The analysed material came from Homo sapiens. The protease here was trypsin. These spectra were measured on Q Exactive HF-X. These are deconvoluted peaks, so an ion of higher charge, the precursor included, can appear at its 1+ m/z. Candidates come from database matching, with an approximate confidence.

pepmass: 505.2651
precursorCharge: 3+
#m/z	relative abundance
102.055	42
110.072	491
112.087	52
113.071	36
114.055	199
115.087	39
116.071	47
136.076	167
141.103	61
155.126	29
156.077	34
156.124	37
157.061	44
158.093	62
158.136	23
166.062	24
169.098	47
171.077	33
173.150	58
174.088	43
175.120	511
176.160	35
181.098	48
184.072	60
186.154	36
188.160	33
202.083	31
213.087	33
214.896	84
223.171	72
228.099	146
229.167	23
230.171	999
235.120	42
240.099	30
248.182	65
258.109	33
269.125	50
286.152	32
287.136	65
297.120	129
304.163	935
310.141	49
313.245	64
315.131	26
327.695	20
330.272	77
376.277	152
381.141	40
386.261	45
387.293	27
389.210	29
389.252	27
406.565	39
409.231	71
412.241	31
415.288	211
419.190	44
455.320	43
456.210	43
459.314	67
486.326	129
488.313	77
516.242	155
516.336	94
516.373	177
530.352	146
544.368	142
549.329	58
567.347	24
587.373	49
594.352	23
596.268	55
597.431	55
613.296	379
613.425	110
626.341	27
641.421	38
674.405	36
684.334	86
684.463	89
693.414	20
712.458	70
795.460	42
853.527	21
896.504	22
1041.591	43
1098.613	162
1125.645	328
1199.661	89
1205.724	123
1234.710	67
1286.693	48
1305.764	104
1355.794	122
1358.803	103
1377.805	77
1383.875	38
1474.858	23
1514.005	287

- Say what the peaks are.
  y1 (175.120), y2 (304.163), y3 (419.190), y4 (516.242), y5 (613.296), y6 (684.334), y7 (1041.591), y8 (1098.613), y9 (1199.661), y10 (1286.693), b1 (114.055), b2 (228.099), b3 (315.131), y1-NH3 (158.093), y2-H2O (286.152), y5-NH3 (596.268), b3-H2O (297.120), a3 (287.136), int. PPD (310.141), int. GK[TMT6plex]A (486.326), int. TGK[TMT6plex] (516.336), int. TGK[TMT6plex]A (587.373), E immonium (102.055), R-NH3 immonium (112.087), cleaved tag (230.171)

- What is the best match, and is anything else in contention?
  [Acetyl]-ANSTGK[TMT6plex]APPDER
Match probability: 99%

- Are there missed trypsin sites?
  1, C-terminal to K6.

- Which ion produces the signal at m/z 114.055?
  The signal at m/z 114.055 corresponds to b1, namely the first residue (A), charge 1+.